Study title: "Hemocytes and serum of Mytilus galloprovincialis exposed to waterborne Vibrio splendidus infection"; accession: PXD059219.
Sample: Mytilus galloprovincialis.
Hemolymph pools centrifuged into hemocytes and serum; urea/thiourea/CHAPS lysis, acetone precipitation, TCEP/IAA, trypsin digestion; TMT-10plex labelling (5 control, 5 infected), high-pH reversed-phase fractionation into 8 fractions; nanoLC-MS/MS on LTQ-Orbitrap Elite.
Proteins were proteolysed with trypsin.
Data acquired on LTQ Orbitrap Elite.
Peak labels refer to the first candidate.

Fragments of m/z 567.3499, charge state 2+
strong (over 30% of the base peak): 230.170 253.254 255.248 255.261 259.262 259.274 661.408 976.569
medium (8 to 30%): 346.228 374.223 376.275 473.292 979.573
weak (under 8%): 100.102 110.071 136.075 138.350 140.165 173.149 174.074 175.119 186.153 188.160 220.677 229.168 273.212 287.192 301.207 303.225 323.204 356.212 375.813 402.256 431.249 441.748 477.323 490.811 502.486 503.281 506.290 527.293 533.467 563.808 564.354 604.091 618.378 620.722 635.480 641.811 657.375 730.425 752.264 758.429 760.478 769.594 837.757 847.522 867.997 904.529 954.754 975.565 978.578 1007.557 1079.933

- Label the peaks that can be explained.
  376.275 y1 | 477.323 y2 | 564.354 y3 | 661.408 y4 | 760.478 y5 | 287.192 b1 | 374.223 b2 | 473.292 b3 | 657.375 b5 | 758.429 b6 | 356.212 b2-H2O | 346.228 a2 | 730.425 a6 | 230.170 intact tag

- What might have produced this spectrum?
  [TMT6plex]-GSVPSTK[TMT6plex]
Estimated confidence: 99%
Competing matches: none found

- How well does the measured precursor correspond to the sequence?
  Calculated m/z: 567.3502; error: -0.5 ppm.